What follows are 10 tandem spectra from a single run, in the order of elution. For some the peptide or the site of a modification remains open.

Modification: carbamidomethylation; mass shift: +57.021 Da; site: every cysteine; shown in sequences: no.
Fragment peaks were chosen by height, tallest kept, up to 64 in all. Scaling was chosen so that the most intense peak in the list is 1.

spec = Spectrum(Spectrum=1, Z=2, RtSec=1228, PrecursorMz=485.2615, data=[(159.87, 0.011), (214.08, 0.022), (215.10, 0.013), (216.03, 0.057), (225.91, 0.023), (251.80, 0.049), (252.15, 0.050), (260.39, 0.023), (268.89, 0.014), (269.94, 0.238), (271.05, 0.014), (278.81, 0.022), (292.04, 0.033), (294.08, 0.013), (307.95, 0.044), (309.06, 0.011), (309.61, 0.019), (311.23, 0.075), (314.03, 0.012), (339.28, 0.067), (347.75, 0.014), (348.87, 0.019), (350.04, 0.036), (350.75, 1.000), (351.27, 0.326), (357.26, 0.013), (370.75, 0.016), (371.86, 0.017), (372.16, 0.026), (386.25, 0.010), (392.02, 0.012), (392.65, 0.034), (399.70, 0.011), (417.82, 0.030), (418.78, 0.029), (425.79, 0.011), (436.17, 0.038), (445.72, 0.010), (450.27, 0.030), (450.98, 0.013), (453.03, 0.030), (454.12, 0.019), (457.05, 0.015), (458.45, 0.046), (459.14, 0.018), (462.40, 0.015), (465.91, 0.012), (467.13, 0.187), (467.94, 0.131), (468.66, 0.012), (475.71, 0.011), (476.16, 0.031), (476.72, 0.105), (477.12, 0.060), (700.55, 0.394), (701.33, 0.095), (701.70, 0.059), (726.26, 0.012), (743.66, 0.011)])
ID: unidentified

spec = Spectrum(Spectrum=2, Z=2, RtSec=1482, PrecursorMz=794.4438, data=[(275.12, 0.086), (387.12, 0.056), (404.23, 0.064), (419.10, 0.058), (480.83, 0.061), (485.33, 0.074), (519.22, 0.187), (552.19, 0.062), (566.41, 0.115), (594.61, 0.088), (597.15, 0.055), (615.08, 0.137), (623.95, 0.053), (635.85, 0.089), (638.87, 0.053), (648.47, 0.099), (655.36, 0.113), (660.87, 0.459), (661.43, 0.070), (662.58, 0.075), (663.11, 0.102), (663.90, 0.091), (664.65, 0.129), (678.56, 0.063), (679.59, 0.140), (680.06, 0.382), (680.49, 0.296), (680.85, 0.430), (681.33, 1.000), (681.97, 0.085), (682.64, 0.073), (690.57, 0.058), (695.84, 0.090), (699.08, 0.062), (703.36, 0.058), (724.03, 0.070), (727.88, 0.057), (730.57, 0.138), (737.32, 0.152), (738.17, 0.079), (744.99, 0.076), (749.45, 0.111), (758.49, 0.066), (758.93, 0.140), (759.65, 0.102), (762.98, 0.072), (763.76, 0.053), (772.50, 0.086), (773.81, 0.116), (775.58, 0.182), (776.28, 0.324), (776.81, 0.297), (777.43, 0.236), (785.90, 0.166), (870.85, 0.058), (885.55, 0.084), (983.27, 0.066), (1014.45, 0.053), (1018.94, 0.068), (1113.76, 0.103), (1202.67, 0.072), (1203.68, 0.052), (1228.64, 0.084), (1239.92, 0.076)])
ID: IREKPTSTTVDVNK 0.45
What each peak is:
615.08  b11++
664.65  b12++
758.49  y7-H2O+
776.28  y7+
1113.76  b10+
1228.64  b11+

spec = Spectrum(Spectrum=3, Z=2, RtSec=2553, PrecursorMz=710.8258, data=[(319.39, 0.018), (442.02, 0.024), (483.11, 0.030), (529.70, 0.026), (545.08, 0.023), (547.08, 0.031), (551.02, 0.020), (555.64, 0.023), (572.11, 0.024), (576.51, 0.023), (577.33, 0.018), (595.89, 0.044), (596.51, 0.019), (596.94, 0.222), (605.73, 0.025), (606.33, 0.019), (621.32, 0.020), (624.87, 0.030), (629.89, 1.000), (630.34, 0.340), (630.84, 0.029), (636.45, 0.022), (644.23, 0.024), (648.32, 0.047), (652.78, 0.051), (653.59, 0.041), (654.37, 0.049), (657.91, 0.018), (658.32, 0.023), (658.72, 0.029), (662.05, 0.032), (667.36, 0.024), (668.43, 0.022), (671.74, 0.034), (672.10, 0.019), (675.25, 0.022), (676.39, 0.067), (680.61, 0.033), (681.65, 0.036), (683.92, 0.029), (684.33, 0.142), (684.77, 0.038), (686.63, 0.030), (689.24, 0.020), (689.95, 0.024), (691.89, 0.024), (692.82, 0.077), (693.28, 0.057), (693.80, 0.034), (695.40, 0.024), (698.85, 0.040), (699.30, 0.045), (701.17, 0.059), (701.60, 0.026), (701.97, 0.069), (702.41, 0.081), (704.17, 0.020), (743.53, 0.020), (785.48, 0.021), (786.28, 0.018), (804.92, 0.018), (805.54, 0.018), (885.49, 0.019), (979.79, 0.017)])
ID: unassigned

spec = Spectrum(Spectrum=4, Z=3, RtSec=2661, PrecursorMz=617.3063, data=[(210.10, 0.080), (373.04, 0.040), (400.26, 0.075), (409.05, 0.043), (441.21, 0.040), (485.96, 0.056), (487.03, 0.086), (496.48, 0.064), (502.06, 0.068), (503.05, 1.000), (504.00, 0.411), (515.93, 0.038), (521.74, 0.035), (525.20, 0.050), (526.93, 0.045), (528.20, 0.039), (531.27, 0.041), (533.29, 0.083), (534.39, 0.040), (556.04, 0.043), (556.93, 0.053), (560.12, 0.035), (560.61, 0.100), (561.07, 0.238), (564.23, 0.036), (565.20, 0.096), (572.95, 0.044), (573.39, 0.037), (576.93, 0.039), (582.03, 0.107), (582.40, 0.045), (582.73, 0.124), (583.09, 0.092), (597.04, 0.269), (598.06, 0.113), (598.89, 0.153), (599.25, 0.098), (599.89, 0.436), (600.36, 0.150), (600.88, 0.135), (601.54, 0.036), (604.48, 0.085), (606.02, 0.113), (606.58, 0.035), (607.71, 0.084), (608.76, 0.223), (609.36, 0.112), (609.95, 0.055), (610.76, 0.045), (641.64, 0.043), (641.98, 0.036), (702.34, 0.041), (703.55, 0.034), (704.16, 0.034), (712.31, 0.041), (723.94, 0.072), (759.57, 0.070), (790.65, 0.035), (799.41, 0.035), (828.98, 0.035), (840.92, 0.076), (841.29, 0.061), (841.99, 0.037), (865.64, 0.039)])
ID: none found

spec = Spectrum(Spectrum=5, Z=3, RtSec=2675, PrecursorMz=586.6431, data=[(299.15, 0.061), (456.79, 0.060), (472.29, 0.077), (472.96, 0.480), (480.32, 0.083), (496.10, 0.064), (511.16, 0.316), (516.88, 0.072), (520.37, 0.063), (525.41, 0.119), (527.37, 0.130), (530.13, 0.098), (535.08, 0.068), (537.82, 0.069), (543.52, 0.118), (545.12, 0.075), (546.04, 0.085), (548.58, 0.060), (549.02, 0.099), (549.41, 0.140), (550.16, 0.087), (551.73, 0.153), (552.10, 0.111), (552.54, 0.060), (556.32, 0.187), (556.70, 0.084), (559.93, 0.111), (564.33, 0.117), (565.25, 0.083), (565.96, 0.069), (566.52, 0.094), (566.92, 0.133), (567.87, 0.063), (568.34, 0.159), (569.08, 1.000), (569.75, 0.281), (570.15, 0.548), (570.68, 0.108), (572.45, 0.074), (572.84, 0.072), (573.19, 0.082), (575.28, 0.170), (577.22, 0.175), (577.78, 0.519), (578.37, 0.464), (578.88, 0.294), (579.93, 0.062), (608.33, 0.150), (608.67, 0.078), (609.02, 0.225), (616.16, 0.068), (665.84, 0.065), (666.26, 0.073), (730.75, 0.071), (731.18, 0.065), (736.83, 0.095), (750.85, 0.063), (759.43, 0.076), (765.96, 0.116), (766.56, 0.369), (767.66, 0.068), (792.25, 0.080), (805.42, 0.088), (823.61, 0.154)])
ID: none found

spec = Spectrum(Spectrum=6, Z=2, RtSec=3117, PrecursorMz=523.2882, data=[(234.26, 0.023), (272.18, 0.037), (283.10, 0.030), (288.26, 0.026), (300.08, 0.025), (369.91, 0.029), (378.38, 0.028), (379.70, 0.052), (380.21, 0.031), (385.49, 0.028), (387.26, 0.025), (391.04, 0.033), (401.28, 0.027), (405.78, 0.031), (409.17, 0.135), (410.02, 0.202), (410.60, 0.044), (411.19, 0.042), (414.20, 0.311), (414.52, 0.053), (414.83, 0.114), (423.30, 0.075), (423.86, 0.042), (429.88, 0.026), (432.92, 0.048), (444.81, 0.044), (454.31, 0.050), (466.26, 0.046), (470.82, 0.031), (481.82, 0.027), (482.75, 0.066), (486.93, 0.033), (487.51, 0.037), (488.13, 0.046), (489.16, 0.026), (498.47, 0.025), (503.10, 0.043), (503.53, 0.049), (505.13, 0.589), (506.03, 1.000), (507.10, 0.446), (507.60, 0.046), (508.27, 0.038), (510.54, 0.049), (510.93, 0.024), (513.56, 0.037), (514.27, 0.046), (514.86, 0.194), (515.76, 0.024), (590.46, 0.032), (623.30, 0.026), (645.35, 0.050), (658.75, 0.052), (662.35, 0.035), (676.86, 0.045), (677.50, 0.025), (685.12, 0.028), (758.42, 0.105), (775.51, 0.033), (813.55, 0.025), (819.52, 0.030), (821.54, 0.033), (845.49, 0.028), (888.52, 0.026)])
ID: LSAENKDIR 0.65
What each peak is:
272.18  b3+
288.26  y2+
401.28  b4+
414.20  y7-H2O++
645.35  y5+
758.42  b7+
845.49  y7+

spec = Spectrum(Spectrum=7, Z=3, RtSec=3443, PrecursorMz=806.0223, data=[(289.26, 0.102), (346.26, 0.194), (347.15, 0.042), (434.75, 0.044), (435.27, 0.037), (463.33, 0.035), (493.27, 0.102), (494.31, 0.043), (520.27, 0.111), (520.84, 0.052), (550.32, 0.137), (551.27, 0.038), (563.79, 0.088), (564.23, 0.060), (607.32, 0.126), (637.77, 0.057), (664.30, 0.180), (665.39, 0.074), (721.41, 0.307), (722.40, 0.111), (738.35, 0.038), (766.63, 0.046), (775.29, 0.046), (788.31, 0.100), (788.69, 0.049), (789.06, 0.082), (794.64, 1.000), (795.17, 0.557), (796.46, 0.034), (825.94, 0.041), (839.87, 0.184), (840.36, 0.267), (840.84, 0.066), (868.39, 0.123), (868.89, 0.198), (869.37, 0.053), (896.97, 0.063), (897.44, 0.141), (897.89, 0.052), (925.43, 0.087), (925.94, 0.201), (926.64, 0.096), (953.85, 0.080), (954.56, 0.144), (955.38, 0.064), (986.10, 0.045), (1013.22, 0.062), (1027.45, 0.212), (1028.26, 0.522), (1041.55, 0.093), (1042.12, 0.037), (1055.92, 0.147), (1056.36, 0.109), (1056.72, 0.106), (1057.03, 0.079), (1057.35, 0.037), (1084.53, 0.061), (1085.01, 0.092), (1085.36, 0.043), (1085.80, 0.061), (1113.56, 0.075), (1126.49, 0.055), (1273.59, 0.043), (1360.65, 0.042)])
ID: unknown

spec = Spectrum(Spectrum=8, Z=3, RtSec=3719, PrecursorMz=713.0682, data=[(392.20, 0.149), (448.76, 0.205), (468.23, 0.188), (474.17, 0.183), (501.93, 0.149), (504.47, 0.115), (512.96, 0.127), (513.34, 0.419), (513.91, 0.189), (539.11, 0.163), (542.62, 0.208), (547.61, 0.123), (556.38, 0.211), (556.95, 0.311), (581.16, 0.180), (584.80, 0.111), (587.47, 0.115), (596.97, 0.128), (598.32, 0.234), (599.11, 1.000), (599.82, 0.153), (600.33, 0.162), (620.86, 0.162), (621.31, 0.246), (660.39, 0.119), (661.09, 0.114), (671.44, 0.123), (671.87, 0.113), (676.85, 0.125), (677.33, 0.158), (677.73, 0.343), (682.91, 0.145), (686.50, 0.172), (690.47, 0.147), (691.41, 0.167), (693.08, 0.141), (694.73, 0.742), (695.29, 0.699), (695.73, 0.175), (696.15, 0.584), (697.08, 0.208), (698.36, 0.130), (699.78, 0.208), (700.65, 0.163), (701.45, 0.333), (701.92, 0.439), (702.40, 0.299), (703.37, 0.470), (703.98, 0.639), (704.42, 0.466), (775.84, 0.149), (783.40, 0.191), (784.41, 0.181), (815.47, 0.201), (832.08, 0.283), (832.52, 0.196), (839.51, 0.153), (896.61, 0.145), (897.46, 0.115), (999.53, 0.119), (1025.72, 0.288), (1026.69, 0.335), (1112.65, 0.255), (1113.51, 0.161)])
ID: ARDAALNAIQSPLLDIGIER picked at isotope +1 0.90
Modifications: none | Monoisotopic mass: 2135.1699 Da | Bond coverage: 9 of 19
What each peak is:
392.20  b8++
448.76  b9++
468.23  b5-NH3+
474.17  y4+
512.96  b10++
556.38  b11++
556.95  y10++
587.47  y5+
598.32  b6+
620.86  y11++
677.73  y12++
702.40  y6+
783.40  b8+
815.47  y7+
832.08  b16++
1025.72  y9+
1112.65  y10+
1113.51  y10+ isotope

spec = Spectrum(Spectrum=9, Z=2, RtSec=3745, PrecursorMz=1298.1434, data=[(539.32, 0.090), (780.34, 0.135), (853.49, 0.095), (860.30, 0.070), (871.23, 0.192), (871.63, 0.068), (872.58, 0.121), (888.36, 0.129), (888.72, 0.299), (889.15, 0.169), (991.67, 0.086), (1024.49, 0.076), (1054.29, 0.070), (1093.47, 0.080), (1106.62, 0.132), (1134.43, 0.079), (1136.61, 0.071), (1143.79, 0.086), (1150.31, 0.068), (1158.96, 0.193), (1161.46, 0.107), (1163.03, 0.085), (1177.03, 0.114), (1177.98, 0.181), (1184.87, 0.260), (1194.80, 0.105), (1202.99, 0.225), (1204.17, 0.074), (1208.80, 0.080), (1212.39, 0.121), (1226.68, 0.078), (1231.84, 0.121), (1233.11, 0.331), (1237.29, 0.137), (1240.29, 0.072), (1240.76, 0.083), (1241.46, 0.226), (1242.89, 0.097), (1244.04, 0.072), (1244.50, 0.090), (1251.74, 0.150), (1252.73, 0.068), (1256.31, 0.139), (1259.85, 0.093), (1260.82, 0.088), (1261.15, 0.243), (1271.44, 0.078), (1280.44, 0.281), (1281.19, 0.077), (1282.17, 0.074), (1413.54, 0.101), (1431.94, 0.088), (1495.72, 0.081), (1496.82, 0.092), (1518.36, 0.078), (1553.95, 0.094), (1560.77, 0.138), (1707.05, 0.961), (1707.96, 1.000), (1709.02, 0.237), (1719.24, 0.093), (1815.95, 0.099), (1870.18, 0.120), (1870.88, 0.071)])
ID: not identified

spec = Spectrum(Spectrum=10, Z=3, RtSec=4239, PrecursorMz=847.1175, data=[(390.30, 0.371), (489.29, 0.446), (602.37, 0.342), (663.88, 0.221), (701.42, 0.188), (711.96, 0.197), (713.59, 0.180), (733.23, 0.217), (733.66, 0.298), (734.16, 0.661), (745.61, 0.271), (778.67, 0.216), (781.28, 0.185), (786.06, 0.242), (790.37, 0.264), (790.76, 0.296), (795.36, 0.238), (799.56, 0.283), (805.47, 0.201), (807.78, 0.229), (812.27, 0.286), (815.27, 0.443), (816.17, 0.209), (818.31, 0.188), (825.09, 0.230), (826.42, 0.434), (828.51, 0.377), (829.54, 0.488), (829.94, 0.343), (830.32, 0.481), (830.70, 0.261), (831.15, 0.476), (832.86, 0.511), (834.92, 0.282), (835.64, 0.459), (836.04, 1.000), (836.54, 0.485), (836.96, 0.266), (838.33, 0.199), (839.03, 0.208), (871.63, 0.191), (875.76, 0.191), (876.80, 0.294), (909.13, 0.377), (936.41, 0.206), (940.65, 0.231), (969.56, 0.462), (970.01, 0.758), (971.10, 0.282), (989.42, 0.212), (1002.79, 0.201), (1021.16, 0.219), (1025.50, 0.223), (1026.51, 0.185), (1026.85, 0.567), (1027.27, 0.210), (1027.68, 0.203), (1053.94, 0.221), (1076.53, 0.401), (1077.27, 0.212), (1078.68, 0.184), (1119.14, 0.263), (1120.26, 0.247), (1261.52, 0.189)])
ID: LTVEPAEGGEQSILEADVVLVSAGR 0.80
What each peak is:
390.30  y4+
489.29  y5+
602.37  y6+
701.42  y7+
969.56  b19++
1119.14  b22++

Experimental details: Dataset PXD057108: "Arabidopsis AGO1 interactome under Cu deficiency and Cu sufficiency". The material is from Arabidopsis thaliana. Seedlings grown 12 days on Cu-sufficient or Cu-deficient plates; TST-AGO1 complexes purified on Strep-Tactin XT; short SDS-PAGE, in-gel trypsin digestion, C18 desalting; nanoLC C18 60 min gradient, Orbitrap Fusion positive DDA Top50 with CID ion-trap MS/MS. Sample conditions: strain: Col-0; material: seedlings; time: 12 days growth; extract: Strep-Tactin affinity purification of TST-AGO1 complexes. Peptides were produced with trypsin as the protease. The mass spectrometer used was Orbitrap Fusion, with CID as the fragmentation method. Fragment tolerance: 0.5 m/z.